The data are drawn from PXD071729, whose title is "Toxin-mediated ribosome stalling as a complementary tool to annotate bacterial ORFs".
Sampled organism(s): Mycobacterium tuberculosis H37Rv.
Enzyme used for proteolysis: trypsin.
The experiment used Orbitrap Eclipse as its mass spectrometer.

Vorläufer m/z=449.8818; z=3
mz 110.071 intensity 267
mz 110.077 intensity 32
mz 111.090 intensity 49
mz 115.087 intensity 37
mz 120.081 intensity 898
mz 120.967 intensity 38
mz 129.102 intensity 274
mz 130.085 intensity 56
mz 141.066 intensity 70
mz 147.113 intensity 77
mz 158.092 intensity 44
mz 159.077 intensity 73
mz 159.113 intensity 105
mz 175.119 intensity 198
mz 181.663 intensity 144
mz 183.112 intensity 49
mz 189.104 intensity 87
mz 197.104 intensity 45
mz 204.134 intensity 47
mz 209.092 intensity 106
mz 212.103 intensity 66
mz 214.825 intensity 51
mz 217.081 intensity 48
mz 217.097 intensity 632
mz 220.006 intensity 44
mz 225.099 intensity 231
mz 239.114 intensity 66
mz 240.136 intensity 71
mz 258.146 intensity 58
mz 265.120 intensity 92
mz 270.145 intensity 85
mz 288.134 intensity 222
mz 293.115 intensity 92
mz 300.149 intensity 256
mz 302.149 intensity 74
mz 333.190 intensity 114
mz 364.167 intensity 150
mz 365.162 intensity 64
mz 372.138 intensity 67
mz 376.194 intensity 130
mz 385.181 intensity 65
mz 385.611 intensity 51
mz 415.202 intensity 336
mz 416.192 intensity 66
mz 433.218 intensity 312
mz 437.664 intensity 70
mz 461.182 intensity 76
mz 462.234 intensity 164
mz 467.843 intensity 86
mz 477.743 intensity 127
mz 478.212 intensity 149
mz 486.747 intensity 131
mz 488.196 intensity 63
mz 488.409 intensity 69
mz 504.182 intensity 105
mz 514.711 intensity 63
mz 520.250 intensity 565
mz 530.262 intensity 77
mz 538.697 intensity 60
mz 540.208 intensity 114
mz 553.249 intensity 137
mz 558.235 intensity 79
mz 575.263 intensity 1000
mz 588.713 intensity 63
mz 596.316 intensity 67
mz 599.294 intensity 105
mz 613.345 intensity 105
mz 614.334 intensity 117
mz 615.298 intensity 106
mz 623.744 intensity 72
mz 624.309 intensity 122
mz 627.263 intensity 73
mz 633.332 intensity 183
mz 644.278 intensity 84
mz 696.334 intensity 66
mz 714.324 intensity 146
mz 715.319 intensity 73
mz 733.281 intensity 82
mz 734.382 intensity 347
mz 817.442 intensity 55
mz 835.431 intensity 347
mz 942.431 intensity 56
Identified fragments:
y1 +R	175.119
y3 +TG	333.190
y4 +E	462.234
y5 +H	599.294
y5++	300.149
y6 +D	714.324
y8 +EV	942.431
y9++ +Y	553.249
y1-NH3	158.092
imm H	110.071
Top hit: NKYEVDHETGR
Conf.: 0.90
Mods: none; Calculated monoisotopic mass: 1346.6215 Da; Intensity explained: 13%; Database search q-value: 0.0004; Order taken from the database: N1-K2, E4-V5, T9-G10